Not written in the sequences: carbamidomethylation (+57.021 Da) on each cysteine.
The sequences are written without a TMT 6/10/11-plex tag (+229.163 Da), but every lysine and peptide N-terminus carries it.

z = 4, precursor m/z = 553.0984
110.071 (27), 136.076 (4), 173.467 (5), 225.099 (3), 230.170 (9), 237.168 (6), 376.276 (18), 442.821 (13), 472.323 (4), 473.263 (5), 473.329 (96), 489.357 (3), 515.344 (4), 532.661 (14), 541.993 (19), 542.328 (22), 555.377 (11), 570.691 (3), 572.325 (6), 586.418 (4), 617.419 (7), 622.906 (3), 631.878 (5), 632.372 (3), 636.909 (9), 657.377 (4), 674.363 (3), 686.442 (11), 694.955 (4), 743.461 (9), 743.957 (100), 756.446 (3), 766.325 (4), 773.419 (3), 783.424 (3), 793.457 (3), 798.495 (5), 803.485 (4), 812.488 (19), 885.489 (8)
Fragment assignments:
ion	m/z
b(9)(2+)	743.96
y(2)	473.33
imm H	110.07
b(10)(3+) M+1	542.33
b(10)(3+)	541.99
b(10)(2+)	812.49
y(1)	376.28
b(4)(2+)	442.82
b(8)(2+)	686.44
b(6)(2+)	555.38
b(7)(2+)	636.91
cleaved tag	230.17
y(2)(2+)	237.17
b(10)-H2O(2+)	803.49
imm Y	136.08
y(3)	586.42
Peptide call: AIIKPQYVDHIPK, firm, 99%
Precursor error: +1.9 ppm | From protein: Uncharacterized protein (CHLRE_09g409350v5, A0A2K3DFI2) | Position in protein: 176-188 | Measured neutral mass: 2208.364 Da | Order taken from the database: A1-K4, P5-Q6

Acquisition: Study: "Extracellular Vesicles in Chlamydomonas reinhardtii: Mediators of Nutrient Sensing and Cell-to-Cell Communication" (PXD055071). Species sampled: Chlamydomonas reinhardtii. The sample: material: extracellular vesicles from culture medium. Digestion protease: trypsin. Spectra from Orbitrap Fusion, fragmentation method HCD.